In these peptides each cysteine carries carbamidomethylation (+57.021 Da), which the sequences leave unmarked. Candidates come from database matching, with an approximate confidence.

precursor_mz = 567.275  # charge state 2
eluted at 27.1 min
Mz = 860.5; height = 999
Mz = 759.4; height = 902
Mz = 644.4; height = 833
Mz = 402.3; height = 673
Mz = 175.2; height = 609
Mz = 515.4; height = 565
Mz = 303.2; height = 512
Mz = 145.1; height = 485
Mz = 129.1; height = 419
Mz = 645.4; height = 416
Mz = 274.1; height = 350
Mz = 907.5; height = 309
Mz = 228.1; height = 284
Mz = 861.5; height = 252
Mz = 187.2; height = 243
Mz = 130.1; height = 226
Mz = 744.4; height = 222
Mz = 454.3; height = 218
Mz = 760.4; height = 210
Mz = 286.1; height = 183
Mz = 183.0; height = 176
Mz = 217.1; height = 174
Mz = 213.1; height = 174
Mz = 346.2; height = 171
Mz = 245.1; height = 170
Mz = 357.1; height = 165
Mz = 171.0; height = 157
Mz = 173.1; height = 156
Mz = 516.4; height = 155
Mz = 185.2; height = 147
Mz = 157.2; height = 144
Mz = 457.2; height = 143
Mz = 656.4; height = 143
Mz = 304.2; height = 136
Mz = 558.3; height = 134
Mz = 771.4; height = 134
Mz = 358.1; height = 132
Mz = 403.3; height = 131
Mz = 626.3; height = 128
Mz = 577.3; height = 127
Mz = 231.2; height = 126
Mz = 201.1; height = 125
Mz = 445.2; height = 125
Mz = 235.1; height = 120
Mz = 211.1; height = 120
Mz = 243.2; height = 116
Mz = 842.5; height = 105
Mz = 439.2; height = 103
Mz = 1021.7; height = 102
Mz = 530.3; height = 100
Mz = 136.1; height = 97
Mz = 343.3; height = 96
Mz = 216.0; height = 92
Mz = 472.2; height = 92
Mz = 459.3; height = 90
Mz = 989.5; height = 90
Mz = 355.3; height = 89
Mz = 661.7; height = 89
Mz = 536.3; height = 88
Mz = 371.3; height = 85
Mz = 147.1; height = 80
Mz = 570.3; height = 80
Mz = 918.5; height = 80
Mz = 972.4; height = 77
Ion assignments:
175.2: y1 +R
303.2: y2 +Q
402.3: y3 +V
515.4: y4 +L
644.4: y5 +E
759.4: y6 +D
860.5: y7 +T
989.5: y8 +E
145.1: b2 +SG
274.1: b3 +E
157.2: y1-H2O
286.1: y2-NH3
842.5: y7-H2O
972.4: y8-NH3
357.1: b4-H2O
472.2: b5-H2O
558.3: precursor-H2O 2+
403.3: y3 isotope
516.4: y4 isotope
645.4: y5 isotope
760.4: y6 isotope
861.5: y7 isotope
Match: SGETDELVQR
Estimated probability: 99%
Modified residues: none; Chemical formula: C45H76N14O20; Theoretical neutral mass: 1132.5360 Da; Bonds covered: 8 of 9; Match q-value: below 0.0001; From protein: Phosphoenolpyruvate carboxylase (ppc, A0QWX4); Location: 907-916; Taxon: Mycolicibacterium smegmatis

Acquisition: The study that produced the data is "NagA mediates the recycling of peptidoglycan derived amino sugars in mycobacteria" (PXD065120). Derived from Mycolicibacterium smegmatis. Sample conditions: material: whole cells; medium: Middlebrook 7H9; time: mid-exponential phase (OD600 0.8); genotype: wild type. Cleavage enzyme: trypsin. Measurements were performed with Orbitrap Fusion as the instrument. Fragments were measured at unit resolution, so match them within 0.5 m/z.